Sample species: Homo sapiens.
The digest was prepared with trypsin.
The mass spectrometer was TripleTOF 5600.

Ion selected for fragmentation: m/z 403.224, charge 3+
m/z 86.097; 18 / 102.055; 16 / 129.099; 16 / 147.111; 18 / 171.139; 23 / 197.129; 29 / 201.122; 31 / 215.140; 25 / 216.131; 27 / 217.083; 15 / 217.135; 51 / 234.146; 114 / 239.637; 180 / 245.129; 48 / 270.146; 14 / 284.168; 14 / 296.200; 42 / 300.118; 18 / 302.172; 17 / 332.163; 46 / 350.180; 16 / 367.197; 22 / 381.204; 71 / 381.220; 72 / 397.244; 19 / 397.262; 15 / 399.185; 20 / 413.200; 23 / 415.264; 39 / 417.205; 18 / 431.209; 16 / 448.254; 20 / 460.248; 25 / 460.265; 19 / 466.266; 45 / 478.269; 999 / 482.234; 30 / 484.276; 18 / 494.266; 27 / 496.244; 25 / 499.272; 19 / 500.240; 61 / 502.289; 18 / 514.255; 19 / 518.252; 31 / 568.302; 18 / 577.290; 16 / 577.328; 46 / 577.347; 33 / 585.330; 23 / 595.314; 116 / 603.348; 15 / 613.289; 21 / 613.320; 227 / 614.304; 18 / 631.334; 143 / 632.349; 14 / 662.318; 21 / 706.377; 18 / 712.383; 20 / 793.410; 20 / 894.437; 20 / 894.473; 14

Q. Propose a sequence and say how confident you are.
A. {"ITVTSEVPFSK": "99%"}

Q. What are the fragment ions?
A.
y4	478.269
b6-H2O	613.320
y4^2	239.637
b6	631.334
y2	234.146
y3	381.220
internal PF-CO	217.135
internal PF	245.129
y5	577.328
internal PFS	332.163
b3-H2O	296.200
internal TV	201.122
b2-H2O	197.129
y2-H2O	216.131
b2	215.140
y4-H2O	460.248
y7	793.410
b7-H2O	712.383
b4-H2O	397.244
b5-H2O	484.276
imm. L/I	86.097
b5	502.289
y6	706.377
y1	147.111
internal TVT	302.172
imm. E	102.055
internal SE	217.083
y8	894.473

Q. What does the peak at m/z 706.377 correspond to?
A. m/z 706.377 is assigned as y6, that is, the last 6 residues (EVPFSK), charge 1+.

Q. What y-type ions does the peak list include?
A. y1, y2, y3, y4, y5, y6, y7 and y8.